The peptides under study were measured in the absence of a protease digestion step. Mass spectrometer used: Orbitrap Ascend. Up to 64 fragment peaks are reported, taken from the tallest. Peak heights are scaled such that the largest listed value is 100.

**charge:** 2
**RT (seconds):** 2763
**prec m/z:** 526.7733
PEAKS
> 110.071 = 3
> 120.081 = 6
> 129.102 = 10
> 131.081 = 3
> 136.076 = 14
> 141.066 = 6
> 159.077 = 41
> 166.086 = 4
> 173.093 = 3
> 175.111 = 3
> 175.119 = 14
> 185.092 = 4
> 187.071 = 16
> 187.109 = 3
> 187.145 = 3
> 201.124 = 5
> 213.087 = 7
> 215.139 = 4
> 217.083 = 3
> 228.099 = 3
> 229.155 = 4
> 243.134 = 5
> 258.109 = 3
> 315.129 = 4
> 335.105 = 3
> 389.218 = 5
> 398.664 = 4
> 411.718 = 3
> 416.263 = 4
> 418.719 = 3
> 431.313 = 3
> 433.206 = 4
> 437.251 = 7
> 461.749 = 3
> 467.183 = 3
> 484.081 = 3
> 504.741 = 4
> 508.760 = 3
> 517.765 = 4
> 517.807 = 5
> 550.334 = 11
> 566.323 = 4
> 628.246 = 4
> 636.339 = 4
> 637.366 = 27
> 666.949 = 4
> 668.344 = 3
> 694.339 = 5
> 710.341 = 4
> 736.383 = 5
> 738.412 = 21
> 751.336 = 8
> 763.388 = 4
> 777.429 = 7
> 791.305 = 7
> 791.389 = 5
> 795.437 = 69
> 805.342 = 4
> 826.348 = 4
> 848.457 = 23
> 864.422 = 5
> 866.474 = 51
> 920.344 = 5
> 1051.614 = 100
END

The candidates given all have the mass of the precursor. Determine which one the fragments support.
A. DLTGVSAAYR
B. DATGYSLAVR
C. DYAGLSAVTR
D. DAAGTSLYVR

D - DAAGTSLYVR. Count the b and y ions that match: 1 for A, 3 for B, 1 for C and 10 for D.

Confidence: 0.99
Fragment assignments: 136.076 -> Imm-Y; 159.077 -> a2; 175.119 -> y1; 187.071 -> b2; 201.124 -> internal SL; 258.109 -> b3; 315.129 -> b4; 389.218 -> y7-18^2; 437.251 -> y3; 517.765 -> prec-18^2; 550.334 -> y4; 637.366 -> y5; 738.412 -> y6; 777.429 -> y7-18; 795.437 -> y7; 848.457 -> y8-18; 866.474 -> y8